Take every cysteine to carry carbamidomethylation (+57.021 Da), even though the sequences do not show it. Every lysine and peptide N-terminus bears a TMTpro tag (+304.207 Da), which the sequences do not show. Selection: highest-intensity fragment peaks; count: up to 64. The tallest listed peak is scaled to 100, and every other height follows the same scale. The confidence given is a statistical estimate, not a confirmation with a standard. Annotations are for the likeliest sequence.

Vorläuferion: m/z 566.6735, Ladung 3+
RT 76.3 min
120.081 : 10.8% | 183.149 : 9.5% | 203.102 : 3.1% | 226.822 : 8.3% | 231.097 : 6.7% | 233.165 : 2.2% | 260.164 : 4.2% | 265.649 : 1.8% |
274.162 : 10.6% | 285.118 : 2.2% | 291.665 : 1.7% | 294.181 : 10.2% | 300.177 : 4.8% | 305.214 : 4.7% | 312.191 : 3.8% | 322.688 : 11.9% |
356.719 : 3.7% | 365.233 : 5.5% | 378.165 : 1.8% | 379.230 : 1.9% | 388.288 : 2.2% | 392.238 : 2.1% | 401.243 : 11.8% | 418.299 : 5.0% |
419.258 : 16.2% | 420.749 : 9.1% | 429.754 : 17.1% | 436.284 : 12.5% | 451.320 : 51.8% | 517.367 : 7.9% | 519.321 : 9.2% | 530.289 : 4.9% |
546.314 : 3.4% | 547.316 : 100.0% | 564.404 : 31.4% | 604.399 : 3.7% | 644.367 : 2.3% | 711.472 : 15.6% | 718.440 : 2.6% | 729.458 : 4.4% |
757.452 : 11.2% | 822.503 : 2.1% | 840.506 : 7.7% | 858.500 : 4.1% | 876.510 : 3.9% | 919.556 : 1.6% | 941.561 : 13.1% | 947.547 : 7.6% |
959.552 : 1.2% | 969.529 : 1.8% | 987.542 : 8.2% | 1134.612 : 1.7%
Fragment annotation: 451.320 is y1 | 564.404 is y2 | 711.472 is y3 | 941.561 is y5 | 419.258 is b1 | 547.316 is b2 | 644.367 is b3 | 757.452 is b4 | 858.500 is b5 | 987.542 is b6 | 1134.612 is b7 | 822.503 is y4-H2O | 530.289 is b2-NH3 | 969.529 is b6-H2O | 519.321 is a2 | 729.458 is a4 | 959.552 is a6 | 203.102 is TE-CO internal | 231.097 is TE internal | 294.181 is PIT-H2O internal | 312.191 is PIT internal | 378.165 is TEF internal | 120.081 is imm(F) | 305.214 is tag ion
Peptide candidates:
1. NQPITEFLK: 0.99
Molecular formula: C66[13C]14H130N14[15N]4O21 | Calculated monoisotopic mass: 1697.0009 Da | Precursor mass error: -1.3 ppm | Matched intensity: 66% | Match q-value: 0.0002 | Order not shown by the fragments: none

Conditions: Organism of origin: Bdellovibrio bacteriovorus HD100. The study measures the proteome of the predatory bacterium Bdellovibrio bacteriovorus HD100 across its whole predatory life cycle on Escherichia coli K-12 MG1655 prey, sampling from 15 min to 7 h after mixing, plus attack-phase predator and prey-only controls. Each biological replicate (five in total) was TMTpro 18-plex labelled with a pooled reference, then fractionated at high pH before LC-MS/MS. Recorded for this sample: strain: HD100 and K-12 MG1655; material: cell pellet; genotype: wild type; medium: Ca/HEPES buffer. Digestion of the proteins employed trypsin. Acquisition was done on Orbitrap Fusion Lumos.